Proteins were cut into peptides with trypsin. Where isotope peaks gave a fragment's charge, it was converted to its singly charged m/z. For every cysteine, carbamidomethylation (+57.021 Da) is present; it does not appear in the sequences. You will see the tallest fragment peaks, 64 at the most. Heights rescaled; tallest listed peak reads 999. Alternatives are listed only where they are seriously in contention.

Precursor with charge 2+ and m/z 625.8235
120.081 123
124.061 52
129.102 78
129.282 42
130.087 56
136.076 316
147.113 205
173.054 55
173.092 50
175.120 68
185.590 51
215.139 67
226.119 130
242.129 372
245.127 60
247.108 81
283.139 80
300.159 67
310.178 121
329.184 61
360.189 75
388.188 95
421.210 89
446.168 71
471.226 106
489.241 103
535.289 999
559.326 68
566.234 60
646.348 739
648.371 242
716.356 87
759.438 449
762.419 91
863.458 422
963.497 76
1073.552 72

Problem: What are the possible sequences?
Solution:
- (-17.03)-QYITNLPQYK [99%]

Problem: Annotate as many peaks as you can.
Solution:
  129.102 y1-H2O
  130.087 y1-NH3
  136.076 imm. Y
  147.113 y1
  215.139 internal IT
  226.119 internal PQ
  247.108 a2
  310.178 y2
  329.184 internal ITN
  360.189 a3
  388.188 b3
  421.210 y3-NH3
  471.226 b4-H2O
  489.241 b4
  535.289 y4
  648.371 y5
  716.356 b6
  762.419 y6
  863.458 y7

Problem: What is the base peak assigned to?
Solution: You are looking at y4 at m/z 535.289, which corresponds to the last 4 residues (PQYK), charge 1+.